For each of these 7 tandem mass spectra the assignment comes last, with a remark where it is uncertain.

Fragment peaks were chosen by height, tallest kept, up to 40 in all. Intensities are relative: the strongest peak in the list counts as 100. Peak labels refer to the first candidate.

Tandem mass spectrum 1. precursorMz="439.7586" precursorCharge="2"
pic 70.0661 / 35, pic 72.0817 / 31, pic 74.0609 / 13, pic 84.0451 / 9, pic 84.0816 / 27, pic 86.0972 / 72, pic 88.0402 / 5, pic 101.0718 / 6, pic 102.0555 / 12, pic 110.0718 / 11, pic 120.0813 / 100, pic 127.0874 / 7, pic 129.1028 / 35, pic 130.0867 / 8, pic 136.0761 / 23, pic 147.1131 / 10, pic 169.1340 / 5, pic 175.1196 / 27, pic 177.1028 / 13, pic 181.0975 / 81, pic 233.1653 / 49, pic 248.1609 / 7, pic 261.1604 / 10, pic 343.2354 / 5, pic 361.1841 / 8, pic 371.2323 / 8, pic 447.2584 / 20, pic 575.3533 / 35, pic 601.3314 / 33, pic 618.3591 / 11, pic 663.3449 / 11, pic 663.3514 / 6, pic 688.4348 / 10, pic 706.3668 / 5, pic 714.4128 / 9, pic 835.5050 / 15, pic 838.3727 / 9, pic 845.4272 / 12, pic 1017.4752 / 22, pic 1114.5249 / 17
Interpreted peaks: nothing assigned
Sequence: no confident match

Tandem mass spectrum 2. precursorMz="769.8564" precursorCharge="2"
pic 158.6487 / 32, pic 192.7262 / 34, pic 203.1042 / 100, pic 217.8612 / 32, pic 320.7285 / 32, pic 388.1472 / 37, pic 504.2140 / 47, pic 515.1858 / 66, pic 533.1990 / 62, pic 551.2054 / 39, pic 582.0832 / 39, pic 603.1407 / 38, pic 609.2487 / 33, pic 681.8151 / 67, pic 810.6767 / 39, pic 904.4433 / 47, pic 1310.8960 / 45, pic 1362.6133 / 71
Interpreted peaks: nothing assigned
Sequence: no peptide assigned

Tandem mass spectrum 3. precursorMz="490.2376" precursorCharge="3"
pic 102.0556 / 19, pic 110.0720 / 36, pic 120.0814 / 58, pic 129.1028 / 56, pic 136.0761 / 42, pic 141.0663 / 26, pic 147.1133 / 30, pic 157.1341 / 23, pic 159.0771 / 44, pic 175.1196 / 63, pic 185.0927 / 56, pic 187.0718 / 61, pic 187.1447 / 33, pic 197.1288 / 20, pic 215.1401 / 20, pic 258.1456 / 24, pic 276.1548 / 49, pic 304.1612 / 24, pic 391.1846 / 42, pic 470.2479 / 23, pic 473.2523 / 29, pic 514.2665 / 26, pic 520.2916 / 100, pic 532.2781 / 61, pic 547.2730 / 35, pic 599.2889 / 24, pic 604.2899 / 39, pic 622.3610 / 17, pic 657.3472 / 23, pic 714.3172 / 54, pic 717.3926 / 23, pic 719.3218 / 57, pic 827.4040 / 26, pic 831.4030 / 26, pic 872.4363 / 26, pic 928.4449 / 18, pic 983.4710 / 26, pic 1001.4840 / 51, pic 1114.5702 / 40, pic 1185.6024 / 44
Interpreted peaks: 110.0720 = imm. H, 120.0814 = imm. F, 129.1028 = a2, 136.0761 = imm. Y, 175.1196 = y1, 604.2899 = b11++, 831.4030 = b7
Sequence: GVNFYIHGDFGSR, 25%

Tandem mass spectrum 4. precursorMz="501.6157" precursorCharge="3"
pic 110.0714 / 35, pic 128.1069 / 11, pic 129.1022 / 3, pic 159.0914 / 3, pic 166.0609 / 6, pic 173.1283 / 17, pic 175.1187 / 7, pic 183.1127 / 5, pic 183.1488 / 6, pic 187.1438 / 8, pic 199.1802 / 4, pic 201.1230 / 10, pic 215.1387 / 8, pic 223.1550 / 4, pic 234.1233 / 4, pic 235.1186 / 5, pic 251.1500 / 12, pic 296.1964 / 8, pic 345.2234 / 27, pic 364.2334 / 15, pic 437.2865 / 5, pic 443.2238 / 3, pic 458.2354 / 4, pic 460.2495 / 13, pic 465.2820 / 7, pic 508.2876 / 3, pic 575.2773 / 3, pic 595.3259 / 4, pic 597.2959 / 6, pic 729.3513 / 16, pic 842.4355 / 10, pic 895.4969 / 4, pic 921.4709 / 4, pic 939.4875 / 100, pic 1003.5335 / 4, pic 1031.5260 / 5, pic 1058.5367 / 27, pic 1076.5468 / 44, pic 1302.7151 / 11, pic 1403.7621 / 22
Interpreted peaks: nothing assigned
Sequence: no reliable match

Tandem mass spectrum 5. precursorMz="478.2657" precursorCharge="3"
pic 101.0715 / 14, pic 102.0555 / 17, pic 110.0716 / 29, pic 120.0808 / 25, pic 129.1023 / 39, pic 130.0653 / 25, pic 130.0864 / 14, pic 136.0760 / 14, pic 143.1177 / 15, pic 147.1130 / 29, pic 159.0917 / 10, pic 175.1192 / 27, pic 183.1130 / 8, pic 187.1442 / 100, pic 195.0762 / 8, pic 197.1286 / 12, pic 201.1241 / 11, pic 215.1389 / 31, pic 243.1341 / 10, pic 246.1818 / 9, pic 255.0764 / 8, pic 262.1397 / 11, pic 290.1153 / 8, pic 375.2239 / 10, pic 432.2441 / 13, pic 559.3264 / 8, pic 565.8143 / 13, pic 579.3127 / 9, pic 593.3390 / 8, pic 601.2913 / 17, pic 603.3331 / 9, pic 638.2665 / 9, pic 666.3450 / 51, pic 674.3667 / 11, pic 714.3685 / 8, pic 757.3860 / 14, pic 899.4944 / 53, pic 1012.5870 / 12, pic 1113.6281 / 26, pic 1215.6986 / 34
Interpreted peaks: nothing assigned
Sequence: none found

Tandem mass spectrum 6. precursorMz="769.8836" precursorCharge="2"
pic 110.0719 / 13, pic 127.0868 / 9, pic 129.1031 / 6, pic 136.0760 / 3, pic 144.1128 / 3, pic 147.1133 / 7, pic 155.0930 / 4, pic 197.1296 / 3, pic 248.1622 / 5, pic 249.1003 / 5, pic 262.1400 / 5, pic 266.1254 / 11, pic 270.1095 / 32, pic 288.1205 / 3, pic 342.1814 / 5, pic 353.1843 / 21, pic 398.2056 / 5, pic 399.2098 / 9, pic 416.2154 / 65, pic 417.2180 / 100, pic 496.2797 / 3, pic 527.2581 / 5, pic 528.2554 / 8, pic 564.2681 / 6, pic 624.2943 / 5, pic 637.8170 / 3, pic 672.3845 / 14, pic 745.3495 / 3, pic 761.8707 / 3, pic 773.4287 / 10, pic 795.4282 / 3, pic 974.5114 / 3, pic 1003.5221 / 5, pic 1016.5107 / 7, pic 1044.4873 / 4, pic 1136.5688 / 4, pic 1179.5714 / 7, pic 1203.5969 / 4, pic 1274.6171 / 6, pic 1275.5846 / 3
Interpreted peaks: nothing assigned
Sequence: none found

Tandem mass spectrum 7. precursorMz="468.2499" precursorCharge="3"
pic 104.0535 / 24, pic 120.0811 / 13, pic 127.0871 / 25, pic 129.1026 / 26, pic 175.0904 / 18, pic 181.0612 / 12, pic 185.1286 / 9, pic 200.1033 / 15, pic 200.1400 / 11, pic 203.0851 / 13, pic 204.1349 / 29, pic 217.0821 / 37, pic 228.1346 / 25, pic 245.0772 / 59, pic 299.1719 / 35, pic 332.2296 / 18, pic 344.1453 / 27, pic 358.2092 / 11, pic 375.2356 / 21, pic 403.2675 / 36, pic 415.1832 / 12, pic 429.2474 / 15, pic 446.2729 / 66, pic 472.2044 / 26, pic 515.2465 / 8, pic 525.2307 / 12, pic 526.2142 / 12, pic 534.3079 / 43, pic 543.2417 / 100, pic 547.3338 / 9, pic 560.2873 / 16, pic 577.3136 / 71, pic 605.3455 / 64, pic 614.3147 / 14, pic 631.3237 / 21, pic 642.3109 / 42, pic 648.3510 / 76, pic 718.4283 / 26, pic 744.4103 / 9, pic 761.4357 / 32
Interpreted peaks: nothing assigned
Sequence: not identified

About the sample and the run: Taxonomy: Enterobacter cloacae. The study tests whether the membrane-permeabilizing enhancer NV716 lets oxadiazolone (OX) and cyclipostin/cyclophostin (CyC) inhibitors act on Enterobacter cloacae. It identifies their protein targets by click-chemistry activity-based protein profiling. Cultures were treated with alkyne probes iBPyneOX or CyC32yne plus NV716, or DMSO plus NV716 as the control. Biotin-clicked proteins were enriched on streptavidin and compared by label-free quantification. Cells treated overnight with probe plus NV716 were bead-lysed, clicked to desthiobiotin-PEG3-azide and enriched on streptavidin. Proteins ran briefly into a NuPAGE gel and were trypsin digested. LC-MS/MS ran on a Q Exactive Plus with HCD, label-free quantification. Proteins were proteolysed with trypsin. Instrument of acquisition: Q Exactive Plus. Where isotope peaks gave a fragment's charge, it was converted to its singly charged m/z.